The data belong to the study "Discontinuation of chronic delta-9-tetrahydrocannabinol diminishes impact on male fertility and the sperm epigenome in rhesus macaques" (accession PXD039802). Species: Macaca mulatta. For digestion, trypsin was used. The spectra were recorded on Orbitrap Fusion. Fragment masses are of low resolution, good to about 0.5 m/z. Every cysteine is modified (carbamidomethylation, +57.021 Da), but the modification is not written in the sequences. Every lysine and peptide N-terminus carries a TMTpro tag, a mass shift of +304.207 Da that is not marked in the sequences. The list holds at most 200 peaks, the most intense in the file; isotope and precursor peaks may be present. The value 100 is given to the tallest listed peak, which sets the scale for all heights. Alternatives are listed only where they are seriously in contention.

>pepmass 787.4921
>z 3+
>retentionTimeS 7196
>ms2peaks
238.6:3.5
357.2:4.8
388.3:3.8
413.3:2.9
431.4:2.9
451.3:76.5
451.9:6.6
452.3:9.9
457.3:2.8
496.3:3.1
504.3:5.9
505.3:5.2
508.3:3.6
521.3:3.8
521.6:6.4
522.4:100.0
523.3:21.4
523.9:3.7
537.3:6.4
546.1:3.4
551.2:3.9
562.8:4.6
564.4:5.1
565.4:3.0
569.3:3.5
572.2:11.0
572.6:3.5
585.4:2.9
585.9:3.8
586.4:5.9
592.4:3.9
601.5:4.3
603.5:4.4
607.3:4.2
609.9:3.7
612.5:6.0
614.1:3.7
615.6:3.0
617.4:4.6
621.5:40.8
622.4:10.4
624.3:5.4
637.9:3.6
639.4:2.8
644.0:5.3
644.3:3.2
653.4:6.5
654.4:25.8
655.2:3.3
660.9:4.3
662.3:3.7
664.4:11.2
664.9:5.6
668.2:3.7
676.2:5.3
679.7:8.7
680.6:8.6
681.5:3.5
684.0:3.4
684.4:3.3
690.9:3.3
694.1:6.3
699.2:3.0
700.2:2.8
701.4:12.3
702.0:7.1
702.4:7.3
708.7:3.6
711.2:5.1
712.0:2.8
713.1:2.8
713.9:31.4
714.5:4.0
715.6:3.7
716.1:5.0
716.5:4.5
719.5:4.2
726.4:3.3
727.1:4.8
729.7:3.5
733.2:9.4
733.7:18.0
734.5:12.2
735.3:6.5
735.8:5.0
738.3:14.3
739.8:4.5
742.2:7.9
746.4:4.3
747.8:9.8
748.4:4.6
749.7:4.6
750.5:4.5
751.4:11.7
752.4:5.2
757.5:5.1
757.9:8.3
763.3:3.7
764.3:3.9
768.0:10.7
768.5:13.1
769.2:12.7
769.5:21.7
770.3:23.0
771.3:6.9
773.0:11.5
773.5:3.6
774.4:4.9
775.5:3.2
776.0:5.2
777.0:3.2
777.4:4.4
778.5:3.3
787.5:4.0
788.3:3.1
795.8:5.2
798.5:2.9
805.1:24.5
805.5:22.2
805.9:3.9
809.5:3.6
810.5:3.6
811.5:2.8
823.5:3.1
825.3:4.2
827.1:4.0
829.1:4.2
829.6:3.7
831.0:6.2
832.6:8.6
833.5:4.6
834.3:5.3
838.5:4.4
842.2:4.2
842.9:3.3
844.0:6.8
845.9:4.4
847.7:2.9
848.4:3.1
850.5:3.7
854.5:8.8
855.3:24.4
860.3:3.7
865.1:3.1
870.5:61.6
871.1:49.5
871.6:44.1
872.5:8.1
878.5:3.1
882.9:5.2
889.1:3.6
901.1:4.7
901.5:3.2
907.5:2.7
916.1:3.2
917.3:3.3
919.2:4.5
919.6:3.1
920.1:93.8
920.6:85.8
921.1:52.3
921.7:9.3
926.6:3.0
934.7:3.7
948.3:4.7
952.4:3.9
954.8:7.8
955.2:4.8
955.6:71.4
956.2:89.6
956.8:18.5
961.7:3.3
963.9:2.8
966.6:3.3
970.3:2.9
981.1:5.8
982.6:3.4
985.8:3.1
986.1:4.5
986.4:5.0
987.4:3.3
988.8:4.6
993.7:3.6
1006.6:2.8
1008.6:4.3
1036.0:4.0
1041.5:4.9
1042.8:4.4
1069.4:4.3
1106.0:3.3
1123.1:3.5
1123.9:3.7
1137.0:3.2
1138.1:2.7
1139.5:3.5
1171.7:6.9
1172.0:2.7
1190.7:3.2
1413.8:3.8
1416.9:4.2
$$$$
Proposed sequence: VLVCGAGPIGVVSLLVAK
Chance of being right: 0.90
Share of listed intensity explained: 31%
Source protein: Sorbitol dehydrogenase (SORD, F6XVN0)
Neutral mass: 2359.454 Da
Residues whose order the peaks leave open: V1-I9, G10-V11
Peak assignments:
y1: 451.3
y2: 522.4
y2 M+1: 523.3
y3: 621.5
y3 M+1: 622.4
b11 2+: 664.4
b12 2+: 713.9
y4: 734.5
y4 M+1: 735.3
b14-H2O 2+: 805.1
y5: 847.7
b15 2+: 870.5
b16 2+: 920.1
y6: 934.7
b17 2+: 955.6
b9: 1171.7